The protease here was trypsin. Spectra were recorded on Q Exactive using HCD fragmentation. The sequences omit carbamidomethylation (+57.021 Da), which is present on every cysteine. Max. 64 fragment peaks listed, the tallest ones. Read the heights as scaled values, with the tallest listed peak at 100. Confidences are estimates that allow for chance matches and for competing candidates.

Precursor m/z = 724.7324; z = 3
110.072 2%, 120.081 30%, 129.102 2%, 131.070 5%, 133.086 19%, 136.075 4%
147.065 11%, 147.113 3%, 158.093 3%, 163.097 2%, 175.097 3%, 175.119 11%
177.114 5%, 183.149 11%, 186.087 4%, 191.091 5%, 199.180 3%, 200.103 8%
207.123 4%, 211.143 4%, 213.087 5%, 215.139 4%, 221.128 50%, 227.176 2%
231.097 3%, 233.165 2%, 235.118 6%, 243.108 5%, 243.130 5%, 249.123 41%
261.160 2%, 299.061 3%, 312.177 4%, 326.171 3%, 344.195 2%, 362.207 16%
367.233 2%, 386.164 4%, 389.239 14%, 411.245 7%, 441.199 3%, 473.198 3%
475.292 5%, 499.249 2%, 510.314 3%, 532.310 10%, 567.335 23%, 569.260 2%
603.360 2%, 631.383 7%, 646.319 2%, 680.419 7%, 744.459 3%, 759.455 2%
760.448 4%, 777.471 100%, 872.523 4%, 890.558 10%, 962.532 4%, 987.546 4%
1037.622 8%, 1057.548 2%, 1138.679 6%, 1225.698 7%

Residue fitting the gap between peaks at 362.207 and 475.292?
That is a gap of 113.085, so it matches leucine or isoleucine (L/I) (residue mass 113.084).

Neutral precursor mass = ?
Result 2171.175 Da; calc: (m/z − 1.00728) × 3.

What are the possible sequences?
* TFLLTENQSTFIPIGVVHR | firm

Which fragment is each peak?
y7 = 777.47, a2 = 221.13, b2 = 249.12, imm. F = 120.08, y5 = 567.34, b3 = 362.21, y7 2+ = 389.24, y1 = 175.12, internal IP-CO = 183.15, y8 = 890.56, y9 = 1037.62, y11 = 1225.70, y3 = 411.25, y6 = 680.42, y10 = 1138.68, internal TE-H2O = 213.09, internal NQ = 243.11, b4 = 475.29, y7-NH3 = 760.45, internal LT = 215.14, y2 = 312.18, y17 2+ = 962.53, internal IP = 211.14, internal LL-CO = 199.18, internal TENQ = 473.20, y1-NH3 = 158.09, internal TE = 231.10, y4 = 510.31, internal LL = 227.18, internal PIGV = 367.23, internal PIGVVH = 603.36, b3-H2O = 344.20, imm. H = 110.07, internal FL-CO = 233.17, internal FL = 261.16

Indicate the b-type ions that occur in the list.
b2, b3 and b4.

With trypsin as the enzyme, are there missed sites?
Zero missed sites.

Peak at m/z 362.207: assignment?
Identity of m/z 362.207: b3 - the first 3 residues (TFL), charge 1+.

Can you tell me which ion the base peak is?
m/z 777.471 is due to y7, that is, the last 7 residues (PIGVVHR), charge 1+.